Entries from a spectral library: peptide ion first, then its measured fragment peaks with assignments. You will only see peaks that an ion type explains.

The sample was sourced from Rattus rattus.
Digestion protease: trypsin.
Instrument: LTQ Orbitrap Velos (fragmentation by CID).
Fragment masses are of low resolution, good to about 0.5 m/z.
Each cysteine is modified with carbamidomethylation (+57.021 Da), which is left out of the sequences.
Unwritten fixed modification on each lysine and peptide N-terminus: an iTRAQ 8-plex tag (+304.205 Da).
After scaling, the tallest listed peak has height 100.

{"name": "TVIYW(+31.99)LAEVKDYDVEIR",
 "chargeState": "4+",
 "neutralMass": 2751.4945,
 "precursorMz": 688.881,
 "peaks": [[288.3,9,"y2"],[417.4,9,"y3"],[487.4,6,"b2-H2O"],[505.4,31,"b2"],[506.3,6,"b2 13C"],[516.4,19,"y4"],[618.5,62,"b3"],[619.5,16,"b3 13C"],[631.4,46,"y5"],[632.5,12,"y5 13C"],[657.1,19,"b8++"],[706.6,9,"b9++"],[712.8,34,"y14+++"],[721.2,47,"y9++"],[781.6,11,"b4"],[785.7,71,"y10++"],[794.5,17,"y6"],[795.5,8,"y6 13C"],[821.2,100,"y11++"],[877.8,27,"y12++"],[909.5,32,"y7"],[910.5,16,"y7 13C"],[922.7,6,"b10++"],[980.0,7,"b11++"],[986.8,10,"y13++"],[999.6,37,"b5"],[1000.6,16,"b5 13C"],[1068.3,25,"y14++"],[1112.7,14,"b6"],[1113.7,5,"b6 13C"]]}
Confidence: 90%